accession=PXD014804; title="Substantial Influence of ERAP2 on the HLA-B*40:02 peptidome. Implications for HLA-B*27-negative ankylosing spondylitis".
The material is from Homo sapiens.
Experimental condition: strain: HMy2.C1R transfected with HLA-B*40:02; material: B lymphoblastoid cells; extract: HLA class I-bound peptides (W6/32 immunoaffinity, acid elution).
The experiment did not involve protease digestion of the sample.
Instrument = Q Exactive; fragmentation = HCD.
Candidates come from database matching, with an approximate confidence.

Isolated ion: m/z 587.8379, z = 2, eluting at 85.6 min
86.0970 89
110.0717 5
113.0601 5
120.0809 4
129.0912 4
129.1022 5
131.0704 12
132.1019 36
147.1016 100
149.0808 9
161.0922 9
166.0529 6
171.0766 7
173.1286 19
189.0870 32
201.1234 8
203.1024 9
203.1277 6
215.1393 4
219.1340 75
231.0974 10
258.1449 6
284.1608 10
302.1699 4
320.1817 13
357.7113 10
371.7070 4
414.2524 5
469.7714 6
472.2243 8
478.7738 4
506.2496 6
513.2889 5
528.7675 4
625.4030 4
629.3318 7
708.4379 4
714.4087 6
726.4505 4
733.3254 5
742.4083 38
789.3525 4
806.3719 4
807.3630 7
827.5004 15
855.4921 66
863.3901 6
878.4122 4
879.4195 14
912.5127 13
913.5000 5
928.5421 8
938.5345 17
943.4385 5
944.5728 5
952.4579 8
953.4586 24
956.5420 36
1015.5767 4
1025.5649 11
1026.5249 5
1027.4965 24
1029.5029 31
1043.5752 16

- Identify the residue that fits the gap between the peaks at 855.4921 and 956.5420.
  The gap is 101.0499, which matches threonine (T), residue mass 101.0477.

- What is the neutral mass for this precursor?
  Taking the proton mass 1.00728 off the m/z and then multiplying by 2 gives 1173.661 Da.

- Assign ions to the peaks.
  132.1019 -> y1 +I; 219.1340 -> y2 +S; 320.1817 -> y3 +T; 944.5728 -> y8; 231.0974 -> b2 +TE; 742.4083 -> b6; 371.7070 -> b6^2; 855.4921 -> b7 +I; 956.5420 -> b8 +T; 478.7738 -> b8^2; 1043.5752 -> b9 +S; 201.1234 -> y2-H2O; 302.1699 -> y3-H2O; 938.5345 -> b8-H2O; 469.7714 -> b8-H2O^2; 1025.5649 -> b9-H2O; 513.2889 -> b9-H2O^2; 203.1024 -> a2; 827.5004 -> a7; 928.5421 -> a8; 1015.5767 -> a9; 161.0922 -> int(TS-CO); 171.0766 -> int(TS-H2O); 189.0870 -> int(TS); 215.1393 -> int(IT); 86.0970 -> immonium L/I

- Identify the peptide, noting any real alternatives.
  1. TEIREIITSI [99%]

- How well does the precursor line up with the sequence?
  Theoretical m/z = 587.8375, thus error = +0.6 ppm.

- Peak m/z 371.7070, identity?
  What appears at m/z 371.7070 is b6^2, namely the first 6 residues (TEIREI), charge 2+.

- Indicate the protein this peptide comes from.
  Protein-tyrosine kinase 2-beta (PTK2B, Q14289), residues 65 to 74.